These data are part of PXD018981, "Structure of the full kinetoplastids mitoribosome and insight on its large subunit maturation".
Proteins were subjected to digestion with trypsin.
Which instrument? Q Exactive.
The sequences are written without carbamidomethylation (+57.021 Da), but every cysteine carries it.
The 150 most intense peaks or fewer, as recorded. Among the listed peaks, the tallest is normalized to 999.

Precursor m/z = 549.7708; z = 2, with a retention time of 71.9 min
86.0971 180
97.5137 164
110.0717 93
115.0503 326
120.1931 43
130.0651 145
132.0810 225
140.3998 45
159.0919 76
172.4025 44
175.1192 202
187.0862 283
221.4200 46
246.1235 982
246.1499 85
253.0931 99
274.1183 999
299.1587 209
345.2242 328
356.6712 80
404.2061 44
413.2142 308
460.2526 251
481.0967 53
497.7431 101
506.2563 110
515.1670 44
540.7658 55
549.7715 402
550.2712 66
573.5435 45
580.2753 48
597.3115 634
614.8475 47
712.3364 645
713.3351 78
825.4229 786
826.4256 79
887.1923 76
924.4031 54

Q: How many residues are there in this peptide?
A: Its length is 9 residues.

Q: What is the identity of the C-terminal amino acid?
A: The residue is arginine (R).

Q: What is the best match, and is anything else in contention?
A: SWLDHDVAR
Conf.: confident

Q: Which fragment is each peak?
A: 274.1183: b2, 246.1235: a2, 825.4229: y7, 712.3364: y6, 597.3115: y5, 549.7715: precursor++, 345.2242: y3, 413.2142: y7++, 460.2526: y4, 299.1587: y5++, 175.1192: y1, 86.0971: imm(L/I), 506.2563: y8++, 497.7431: y8-NH3++, 253.0931: int. DH, 110.0717: imm(H), 356.6712: y6++, 826.4256: y7 13C, 713.3351: y6 13C, 159.0919: imm(W), 550.2712: precursor++ 13C, 540.7658: precursor-H2O++, 404.2061: y7-H2O++